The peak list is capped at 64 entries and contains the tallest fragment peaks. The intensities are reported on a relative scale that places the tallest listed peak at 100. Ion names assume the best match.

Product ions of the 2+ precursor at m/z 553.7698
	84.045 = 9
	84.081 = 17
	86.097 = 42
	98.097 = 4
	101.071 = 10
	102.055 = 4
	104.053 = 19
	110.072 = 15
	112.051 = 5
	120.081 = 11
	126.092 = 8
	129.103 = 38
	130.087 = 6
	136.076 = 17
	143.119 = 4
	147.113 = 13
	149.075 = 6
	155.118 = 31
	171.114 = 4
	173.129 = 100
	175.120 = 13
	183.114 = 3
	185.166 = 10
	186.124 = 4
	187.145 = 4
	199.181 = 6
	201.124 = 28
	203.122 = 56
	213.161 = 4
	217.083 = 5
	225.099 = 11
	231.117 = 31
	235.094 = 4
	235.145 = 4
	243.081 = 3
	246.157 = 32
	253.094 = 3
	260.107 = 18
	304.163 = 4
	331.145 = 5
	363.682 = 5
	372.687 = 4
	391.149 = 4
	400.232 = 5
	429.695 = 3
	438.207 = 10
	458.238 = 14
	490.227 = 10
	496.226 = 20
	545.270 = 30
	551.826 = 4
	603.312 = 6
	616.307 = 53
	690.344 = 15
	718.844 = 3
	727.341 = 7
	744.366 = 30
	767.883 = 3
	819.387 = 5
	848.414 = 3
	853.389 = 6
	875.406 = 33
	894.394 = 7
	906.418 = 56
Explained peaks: E-18 immonium (84.05), L/I immonium (86.10), E immonium (102.06), a(2) (173.13), y(1) (175.12), b(2)-18 (183.11), b(2) (201.12), y(2) (304.16), y(4) (490.23), y(5) (603.31), y(6) (690.34), y(7) (819.39), y(8) (906.42)
Likeliest peptide: TVSESLGEER
Match confidence: 99%
Other candidates: n/a
Modifications: none
Molecular formula: C44H75N13O20
Mass error: -0.1 ppm
Matched intensity: 31%
Backbone bonds with an ion: 7 of 9
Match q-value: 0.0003
Stretches of unproven order: T1-V2, G7-E8
Likely also present: VMMQASPDAR (2+, m/z 553.26): b(2) (231.12), y(2) (246.16), y(4) (458.24), y(5) (545.27), y(6) (616.31), y(7) (744.37), y(8) (875.41)

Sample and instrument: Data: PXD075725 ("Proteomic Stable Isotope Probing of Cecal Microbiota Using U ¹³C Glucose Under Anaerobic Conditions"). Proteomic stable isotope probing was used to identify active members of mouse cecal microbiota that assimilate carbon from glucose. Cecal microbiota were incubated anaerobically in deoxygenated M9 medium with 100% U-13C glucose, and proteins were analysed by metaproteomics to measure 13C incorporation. Proteins extracted from anaerobic cultures, FASP trypsin digestion (30 kDa filters), desalted; 1 µg peptides on XSelect CSH C18 nanoLC, 90 min gradient, Orbitrap Fusion DDA, HCD MS2 at 30,000 resolution, 5 m/z isolation window. Cleavage enzyme: trypsin. Fragment spectra were generated by HCD and measured on Orbitrap Fusion Lumos.